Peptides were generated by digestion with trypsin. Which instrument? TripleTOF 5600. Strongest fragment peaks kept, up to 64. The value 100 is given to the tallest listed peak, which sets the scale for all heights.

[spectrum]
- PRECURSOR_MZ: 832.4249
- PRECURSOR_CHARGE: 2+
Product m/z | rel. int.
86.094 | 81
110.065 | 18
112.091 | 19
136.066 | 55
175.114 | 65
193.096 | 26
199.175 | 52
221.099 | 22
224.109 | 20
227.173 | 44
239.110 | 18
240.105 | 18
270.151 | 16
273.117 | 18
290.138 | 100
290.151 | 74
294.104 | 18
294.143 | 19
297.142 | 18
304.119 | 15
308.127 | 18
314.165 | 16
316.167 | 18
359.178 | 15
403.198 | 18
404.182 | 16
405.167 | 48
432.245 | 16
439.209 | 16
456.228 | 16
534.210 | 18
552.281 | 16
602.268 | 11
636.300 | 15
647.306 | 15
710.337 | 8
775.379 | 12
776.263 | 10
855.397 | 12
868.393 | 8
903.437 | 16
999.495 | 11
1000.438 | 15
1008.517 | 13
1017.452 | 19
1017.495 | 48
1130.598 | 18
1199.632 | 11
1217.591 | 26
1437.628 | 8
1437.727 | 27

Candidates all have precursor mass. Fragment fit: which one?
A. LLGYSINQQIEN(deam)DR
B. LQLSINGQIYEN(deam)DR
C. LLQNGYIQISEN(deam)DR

Choose A, LLGYSINQQIEN(deam)DR. b and y ions matched to peaks: 8 for A, 4 for B and 5 for C.

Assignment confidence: 98%
Peak identities: {"86.094": "Imm-L/I", "290.151": "y2", "175.114": "y1", "405.167": "y3", "227.173": "b2", "1217.591": "y10", "1017.452": "y8", "273.117": "y2-NH3", "534.210": "y4", "1130.598": "b10", "647.306": "y5", "1000.438": "y8-NH3", "710.337": "y12-H2O++", "1437.628": "y12"}